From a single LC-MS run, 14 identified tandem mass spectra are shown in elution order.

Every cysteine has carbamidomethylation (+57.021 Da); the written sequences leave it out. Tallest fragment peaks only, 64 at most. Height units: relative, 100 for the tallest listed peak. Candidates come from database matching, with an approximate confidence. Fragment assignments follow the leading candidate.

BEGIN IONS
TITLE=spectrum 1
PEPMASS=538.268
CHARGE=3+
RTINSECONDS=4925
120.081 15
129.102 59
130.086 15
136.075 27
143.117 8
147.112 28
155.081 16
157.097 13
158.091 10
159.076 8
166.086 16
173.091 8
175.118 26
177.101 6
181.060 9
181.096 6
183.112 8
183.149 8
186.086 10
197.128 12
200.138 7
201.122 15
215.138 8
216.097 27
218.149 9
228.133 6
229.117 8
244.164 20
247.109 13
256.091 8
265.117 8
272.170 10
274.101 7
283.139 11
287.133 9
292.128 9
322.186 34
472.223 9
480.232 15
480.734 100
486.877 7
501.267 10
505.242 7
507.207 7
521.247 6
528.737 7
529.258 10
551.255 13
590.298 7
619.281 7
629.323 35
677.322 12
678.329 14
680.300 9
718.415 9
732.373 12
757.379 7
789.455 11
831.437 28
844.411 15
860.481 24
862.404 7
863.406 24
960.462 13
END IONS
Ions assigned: a2 = 129.102; y1-NH3 = 130.086; y1 = 147.112; b2 = 157.097; a3 = 200.138; b3 = 228.133; y2 = 244.164; y5 = 501.267; y7 = 629.323; y8 = 757.379; y9 = 844.411
Candidate sequences:
1. GVANAQVESQGAADAPK	99%

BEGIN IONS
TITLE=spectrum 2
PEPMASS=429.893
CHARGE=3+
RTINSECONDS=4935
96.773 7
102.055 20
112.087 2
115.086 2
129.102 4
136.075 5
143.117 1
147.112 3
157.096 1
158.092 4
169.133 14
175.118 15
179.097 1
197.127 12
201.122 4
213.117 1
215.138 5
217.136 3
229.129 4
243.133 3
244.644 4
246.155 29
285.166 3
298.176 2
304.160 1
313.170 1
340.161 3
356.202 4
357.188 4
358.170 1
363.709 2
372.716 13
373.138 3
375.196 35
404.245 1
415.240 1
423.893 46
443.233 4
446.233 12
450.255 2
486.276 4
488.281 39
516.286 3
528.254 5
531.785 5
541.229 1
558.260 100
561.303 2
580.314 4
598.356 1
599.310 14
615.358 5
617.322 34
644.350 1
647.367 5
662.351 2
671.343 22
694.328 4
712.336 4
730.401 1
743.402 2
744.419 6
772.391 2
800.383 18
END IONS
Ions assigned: immonium E = 102.055; immonium R-NH3 = 112.087; y1-NH3 = 158.092; y1 = 175.118; y3-H2O++ = 179.097; b4-H2O++ = 213.117; IE-CO internal = 215.138; y2-NH3 = 229.129; IE internal = 243.133; y4++ = 244.644; y2 = 246.155; b2 = 285.166; b3 = 356.202; y3-H2O = 357.188; y3-NH3 = 358.170; y3 = 375.196; a4 = 415.240; b4 = 443.233; y4 = 488.281; b5-NH3 = 541.229; b5 = 558.260; y5-H2O = 599.310; y5 = 617.322; b6 = 671.343; y6 = 730.401; a7 = 772.391; b7 = 800.383
Candidate sequences:
1. RQASDIEIEAR	99%

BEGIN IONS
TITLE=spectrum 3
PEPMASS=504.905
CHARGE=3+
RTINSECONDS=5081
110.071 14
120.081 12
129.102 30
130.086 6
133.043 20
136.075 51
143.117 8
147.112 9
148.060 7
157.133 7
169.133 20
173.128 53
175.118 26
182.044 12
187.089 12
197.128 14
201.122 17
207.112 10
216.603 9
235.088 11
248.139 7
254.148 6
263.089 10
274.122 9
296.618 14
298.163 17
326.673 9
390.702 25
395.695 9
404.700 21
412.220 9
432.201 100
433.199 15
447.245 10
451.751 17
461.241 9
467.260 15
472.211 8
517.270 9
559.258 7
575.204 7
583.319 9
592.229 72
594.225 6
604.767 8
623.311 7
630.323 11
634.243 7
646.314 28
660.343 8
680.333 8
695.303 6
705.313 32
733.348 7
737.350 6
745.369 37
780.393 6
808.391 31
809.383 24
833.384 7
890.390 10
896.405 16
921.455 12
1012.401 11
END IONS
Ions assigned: immonium H = 110.071; immonium C(cam) = 133.043; y1 = 175.118; y3++ = 216.603; y4++ = 296.618; b8-H2O++ = 395.695; b8++ = 404.700; y3 = 432.201; b9++ = 461.241; y4-NH3 = 575.204; y4 = 592.229; b5 = 623.311; b6 = 680.333; y5 = 705.313; b7 = 737.350; a8 = 780.393; b8 = 808.391; y8 = 890.390
Candidate sequences:
1. HKDELGGALCPCR	99%

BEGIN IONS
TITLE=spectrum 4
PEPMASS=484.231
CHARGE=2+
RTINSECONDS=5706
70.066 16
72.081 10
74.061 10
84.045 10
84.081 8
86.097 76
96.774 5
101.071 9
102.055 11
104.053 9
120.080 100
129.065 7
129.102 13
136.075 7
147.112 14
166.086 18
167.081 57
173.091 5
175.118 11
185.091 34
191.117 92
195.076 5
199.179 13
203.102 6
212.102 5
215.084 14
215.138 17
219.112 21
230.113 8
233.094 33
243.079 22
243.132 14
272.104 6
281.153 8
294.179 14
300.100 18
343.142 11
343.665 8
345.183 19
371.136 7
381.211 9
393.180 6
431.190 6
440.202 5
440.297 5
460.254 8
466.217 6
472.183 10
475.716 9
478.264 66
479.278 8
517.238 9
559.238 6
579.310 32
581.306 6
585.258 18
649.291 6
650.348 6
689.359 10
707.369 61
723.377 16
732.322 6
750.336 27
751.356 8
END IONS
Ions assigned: immonium P = 70.066; immonium T = 74.061; immonium E-H2O = 84.045; immonium K-NH3 = 84.081; GA-CO internal = 101.071; a1 = 102.055; immonium M = 104.053; immonium F = 120.080; GA internal = 129.065; y1-H2O = 129.102; y1 = 147.112; PS-H2O internal = 167.081; AT internal = 173.091; PS internal = 185.091; GAT-H2O internal = 212.102; GAT internal = 230.113; a2 = 233.094; b2-H2O = 243.079; y5-H2O++ = 281.153; y2 = 294.179; b3-H2O = 300.100; y7-H2O++ = 345.183; b4-H2O = 371.136; y3 = 381.211; y4-H2O = 460.254; b5-H2O = 472.183; precursor-NH3++ = 475.716; y4 = 478.264; y5 = 579.310; y6 = 650.348; y7-H2O = 689.359; y7 = 707.369
Candidate sequences:
1. EMGATPSFK	99%

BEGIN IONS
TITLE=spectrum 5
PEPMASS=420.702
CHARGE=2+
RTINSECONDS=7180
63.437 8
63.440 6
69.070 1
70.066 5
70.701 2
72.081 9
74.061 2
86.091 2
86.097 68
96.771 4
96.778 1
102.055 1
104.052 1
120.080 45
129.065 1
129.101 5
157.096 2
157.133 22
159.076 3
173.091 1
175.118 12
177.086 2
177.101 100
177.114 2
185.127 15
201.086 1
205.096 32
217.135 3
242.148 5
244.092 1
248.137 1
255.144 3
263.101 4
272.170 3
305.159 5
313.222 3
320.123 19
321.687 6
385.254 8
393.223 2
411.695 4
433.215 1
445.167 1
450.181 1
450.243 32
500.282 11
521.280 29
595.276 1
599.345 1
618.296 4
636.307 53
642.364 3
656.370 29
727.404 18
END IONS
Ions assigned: immonium F = 120.080; AG internal = 129.065; y1 = 175.118; a2 = 177.101; b2 = 205.096; DAG internal = 244.092; FD internal = 263.101; y2-NH3 = 305.159; b3 = 320.123; y3 = 393.223; precursor-H2O++ = 411.695; y4-NH3 = 433.215; y4 = 450.243; y5 = 521.280; y6-H2O = 618.296; y6 = 636.307
Candidate sequences:
1. GFDAGAFR	99%
Apparently also in the isolation window: IAGVDIPR [z=2] - b2 = 185.127; b3 = 242.148; y2 = 272.170; y3 = 385.254; y4 = 500.282; y5 = 599.345; y6 = 656.370; y7 = 727.404

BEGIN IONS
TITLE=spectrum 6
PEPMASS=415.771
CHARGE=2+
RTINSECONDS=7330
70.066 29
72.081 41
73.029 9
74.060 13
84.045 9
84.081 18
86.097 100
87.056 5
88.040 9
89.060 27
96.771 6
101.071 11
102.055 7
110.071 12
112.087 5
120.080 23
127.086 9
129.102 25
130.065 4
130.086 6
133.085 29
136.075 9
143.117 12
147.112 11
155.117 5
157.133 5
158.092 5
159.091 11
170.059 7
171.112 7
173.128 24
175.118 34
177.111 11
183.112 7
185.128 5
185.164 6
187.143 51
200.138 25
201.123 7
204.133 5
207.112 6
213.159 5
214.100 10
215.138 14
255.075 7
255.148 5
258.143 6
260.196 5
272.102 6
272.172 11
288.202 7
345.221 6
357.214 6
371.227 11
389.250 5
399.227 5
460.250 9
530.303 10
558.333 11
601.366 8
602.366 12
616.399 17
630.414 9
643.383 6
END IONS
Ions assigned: a1 = 74.060; immonium K-NH3 = 84.081; immonium L/I = 86.097; y1-H2O = 129.102; y1-NH3 = 130.086; y1 = 147.112; a2 = 187.143; b2 = 215.138; y2 = 260.196; ATIA internal = 357.214; y6 = 616.399
Candidate sequences:
1. TLATIALK	90%

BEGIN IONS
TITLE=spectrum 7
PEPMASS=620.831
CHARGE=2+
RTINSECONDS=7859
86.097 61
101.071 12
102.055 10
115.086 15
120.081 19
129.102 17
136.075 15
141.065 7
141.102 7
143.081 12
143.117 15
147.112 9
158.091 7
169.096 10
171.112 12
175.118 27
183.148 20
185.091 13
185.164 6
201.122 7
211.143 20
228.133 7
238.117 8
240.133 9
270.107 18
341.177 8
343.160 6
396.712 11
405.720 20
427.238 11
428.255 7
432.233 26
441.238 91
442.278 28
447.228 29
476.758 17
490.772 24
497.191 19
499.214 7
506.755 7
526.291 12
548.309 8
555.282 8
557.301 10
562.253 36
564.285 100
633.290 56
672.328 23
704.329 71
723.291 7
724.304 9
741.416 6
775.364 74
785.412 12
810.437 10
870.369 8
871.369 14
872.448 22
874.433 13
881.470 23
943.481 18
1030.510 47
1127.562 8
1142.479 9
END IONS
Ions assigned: immonium L/I = 86.097; y1-NH3 = 158.091; y1 = 175.118; a2 = 183.148; b2 = 211.143; DGP internal = 270.107; PSAS internal = 343.160; y4 = 442.278; y10-H2O++ = 506.755; y11-H2O++ = 555.282; y5 = 557.301; y11++ = 564.285; y6 = 672.328; y7 = 785.412; y8 = 872.448; y9 = 943.481; y10 = 1030.510; y11 = 1127.562
Candidate sequences:
1. LPSASIDDGPLR	99%

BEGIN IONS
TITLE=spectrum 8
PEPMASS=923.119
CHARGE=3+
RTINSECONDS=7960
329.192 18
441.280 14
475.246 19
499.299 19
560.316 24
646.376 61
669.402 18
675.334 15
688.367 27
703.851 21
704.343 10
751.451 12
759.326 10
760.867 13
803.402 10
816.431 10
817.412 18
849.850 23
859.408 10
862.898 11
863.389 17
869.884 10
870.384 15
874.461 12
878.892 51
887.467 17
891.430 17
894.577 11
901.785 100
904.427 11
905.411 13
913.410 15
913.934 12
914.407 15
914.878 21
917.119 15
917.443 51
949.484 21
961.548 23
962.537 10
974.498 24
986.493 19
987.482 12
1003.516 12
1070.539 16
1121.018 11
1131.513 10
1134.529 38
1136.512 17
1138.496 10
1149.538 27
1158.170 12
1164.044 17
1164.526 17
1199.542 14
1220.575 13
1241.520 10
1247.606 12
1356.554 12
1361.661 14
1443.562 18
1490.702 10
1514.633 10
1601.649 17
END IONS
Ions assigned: y3 = 329.192; b5 = 441.280; y5 = 499.299; y7 = 669.402; b13++ = 703.851; b14++ = 760.867; y8 = 816.431; b15++ = 817.412; y9 = 887.467; y16++ = 891.430; precursor-CH4SO+++ = 901.785; precursor-H2O+++ = 917.119; precursor-NH3+++ = 917.443; y10 = 974.498; b10 = 986.493; y11-CH4SO = 1070.539; y11 = 1134.529; b11 = 1149.538; y21++ = 1164.044; y22++ = 1199.542; y12 = 1247.606; y13 = 1361.661; y14 = 1490.702
Candidate sequences:
1. KGLAASSQNEYKENLCSAM[Oxidation]GIGIGPR	99%

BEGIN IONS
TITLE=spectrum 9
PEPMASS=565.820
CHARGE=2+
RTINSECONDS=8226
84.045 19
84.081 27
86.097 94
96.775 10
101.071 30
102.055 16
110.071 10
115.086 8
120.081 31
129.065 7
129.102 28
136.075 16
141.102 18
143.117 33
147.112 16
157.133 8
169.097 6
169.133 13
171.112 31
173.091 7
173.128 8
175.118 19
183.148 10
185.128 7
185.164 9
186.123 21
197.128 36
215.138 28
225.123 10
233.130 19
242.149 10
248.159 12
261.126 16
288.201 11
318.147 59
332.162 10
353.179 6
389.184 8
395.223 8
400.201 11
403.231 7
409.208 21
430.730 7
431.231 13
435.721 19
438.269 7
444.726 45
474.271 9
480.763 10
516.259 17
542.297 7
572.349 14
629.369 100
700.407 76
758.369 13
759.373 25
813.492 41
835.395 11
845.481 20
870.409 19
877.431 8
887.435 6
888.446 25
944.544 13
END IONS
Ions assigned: immonium L/I = 86.097; a2 = 143.117; b2 = 171.112; y1 = 175.118; LAG internal = 242.149; b3 = 318.147; M[Oxidation]LA internal = 332.162; M[Oxidation]LAG internal = 389.184; b4 = 431.231; b5-CH4SO = 438.269; y10++ = 480.763; y6 = 572.349; y7 = 629.369; y8 = 700.407; y9 = 813.492
Candidate sequences:
1. GIM[Oxidation]LAGGGALVR	99%

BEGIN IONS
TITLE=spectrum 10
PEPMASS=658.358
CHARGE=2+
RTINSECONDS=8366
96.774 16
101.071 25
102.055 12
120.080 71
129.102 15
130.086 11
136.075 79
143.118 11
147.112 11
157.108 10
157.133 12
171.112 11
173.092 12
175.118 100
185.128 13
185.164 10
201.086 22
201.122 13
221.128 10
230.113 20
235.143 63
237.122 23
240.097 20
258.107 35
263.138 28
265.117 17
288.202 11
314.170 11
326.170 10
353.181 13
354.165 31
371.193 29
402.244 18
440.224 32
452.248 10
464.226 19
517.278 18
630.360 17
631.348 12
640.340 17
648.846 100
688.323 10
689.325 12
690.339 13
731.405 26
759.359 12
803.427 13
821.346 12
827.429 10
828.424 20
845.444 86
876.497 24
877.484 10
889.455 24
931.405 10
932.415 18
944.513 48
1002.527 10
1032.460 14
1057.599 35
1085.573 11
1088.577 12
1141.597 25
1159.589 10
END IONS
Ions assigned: a1 = 101.071; immonium E = 102.055; y1-H2O = 157.108; y1 = 175.118; a2 = 230.113; b2-H2O = 240.097; b2 = 258.107; b3-H2O = 353.181; b3-NH3 = 354.165; b3 = 371.193; y3 = 402.244; b4-H2O = 452.248; y4 = 517.278; y5 = 630.360; precursor-H2O++ = 648.846; y6 = 731.405; y7-H2O = 827.429; y7-NH3 = 828.424; y7 = 845.444; y8 = 944.513; y9 = 1057.599
Candidate sequences:
1. QELVNTLDQVR as its M+1 isotope	90%

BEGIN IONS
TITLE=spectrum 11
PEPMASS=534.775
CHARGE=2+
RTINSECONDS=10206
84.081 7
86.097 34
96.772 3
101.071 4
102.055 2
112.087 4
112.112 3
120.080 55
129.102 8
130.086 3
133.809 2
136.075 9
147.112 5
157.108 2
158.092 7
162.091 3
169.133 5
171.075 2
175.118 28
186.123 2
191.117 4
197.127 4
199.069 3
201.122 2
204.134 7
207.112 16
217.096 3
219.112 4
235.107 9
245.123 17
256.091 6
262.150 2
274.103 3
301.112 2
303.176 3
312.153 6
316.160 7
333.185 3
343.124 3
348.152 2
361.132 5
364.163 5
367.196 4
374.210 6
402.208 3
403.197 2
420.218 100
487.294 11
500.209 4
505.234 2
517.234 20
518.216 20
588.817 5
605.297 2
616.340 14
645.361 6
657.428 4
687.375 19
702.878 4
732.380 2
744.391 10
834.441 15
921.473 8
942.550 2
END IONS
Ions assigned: immonium L/I = 86.097; immonium Q = 101.071; immonium E = 102.055; immonium R-NH3 = 112.087; immonium F = 120.080; y1-H2O = 157.108; y1-NH3 = 158.092; y1 = 175.118; FA-CO internal = 191.117; a2 = 207.112; b2-H2O = 217.096; FA internal = 219.112; b2 = 235.107; y2 = 303.176; FAE internal = 348.152; b3-H2O = 364.163; y3 = 374.210; y4 = 487.294; y5 = 616.340; y6 = 687.375; y7 = 834.441; y8 = 921.473
Candidate sequences:
1. FSFAELAQR	99%

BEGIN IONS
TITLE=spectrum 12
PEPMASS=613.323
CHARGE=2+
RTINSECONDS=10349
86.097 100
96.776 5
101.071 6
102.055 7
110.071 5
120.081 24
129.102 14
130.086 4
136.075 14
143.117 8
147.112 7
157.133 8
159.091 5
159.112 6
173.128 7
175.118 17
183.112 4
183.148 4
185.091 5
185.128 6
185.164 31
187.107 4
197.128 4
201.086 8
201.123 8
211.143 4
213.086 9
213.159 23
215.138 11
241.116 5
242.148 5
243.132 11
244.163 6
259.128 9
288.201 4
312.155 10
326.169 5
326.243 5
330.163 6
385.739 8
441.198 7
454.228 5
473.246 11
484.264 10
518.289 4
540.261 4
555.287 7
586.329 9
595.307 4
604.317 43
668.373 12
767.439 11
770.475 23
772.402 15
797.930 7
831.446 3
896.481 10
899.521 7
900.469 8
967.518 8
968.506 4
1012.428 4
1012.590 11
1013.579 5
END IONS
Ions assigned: immonium L/I = 86.097; immonium Q = 101.071; immonium W = 159.091; y1 = 175.118; a2 = 185.091; b2 = 213.086; b3 = 326.169; b4 = 454.228; y4 = 473.246; y5 = 586.329; precursor-H2O++ = 604.317; y6 = 772.402; y7 = 900.469
Candidate sequences:
1. DPLQWLPNSR	90%

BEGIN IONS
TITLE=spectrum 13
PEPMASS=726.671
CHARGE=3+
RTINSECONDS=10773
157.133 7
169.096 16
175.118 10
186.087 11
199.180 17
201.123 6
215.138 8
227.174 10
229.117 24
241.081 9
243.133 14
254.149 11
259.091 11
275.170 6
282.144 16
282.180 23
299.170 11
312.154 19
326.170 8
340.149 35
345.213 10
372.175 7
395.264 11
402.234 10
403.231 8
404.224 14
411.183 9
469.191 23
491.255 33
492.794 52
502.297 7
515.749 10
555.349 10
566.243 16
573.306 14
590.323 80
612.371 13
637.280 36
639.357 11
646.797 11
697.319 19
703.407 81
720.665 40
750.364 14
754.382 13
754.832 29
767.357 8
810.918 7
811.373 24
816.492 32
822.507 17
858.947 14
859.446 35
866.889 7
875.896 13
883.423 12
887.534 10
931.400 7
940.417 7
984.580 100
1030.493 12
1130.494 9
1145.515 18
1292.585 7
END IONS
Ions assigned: b2 = 186.087; y2 = 275.170; b3-NH3 = 282.144; b3 = 299.170; LEE internal = 372.175; y3 = 403.231; b4-NH3 = 411.183; y4 = 502.297; y8++ = 515.749; y5 = 639.357; y10++ = 646.797; y11++ = 697.319; precursor-H2O+++ = 720.665; y6 = 754.382; y12++ = 754.832; b7-H2O = 767.357; y13++ = 811.373; y14-H2O++ = 866.889; y14++ = 875.896; y7 = 883.423; y15++ = 940.417; y8 = 1030.493; b10-H2O = 1130.494; y9 = 1145.515; y10 = 1292.585
Candidate sequences:
1. QGLEELDTFDFEDHVQQK	99%

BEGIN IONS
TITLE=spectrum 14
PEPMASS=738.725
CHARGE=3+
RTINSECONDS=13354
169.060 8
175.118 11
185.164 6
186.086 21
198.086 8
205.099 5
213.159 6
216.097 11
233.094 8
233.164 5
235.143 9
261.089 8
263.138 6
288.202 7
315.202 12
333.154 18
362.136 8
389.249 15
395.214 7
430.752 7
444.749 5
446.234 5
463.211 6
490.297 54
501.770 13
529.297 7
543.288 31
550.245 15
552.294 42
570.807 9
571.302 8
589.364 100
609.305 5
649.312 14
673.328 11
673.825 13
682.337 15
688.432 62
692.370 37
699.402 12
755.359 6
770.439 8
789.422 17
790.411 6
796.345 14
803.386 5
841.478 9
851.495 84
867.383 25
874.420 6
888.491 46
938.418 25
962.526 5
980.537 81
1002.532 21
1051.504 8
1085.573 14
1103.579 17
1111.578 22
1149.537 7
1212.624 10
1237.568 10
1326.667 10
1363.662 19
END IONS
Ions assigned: y1 = 175.118; a2 = 185.164; NT-H2O internal = 198.086; TM-CO internal = 205.099; b2 = 213.159; NT internal = 216.097; TM internal = 233.094; YV-CO internal = 235.143; ME internal = 261.089; YV internal = 263.138; y2 = 288.202; TME internal = 362.136; y3 = 389.249; b7++ = 395.214; b8++ = 444.749; y4 = 490.297; b9++ = 501.770; b10-H2O++ = 543.288; b10++ = 552.294; y5 = 589.364; b11-NH3++ = 609.305; b12-H2O++ = 673.328; b12-NH3++ = 673.825; b12++ = 682.337; y6 = 688.432; b6 = 692.370; b13-NH3++ = 755.359; b7 = 789.422; y7 = 851.495; b8 = 888.491; y8-H2O = 962.526; y8 = 980.537; b9 = 1002.532; b10-H2O = 1085.573; b10 = 1103.579; y9 = 1111.578; y10 = 1212.624; y11 = 1326.667; b12 = 1363.662
Candidate sequences:
1. VLLHNDPVNTMEYVVTTLR	99%

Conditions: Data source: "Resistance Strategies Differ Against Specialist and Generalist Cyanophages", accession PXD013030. Conditions of this sample: organism: Synechococcus; treatment: cyanophage infection. Protein digestion was performed with trypsin. How were the spectra acquired? On Q Exactive, using HCD.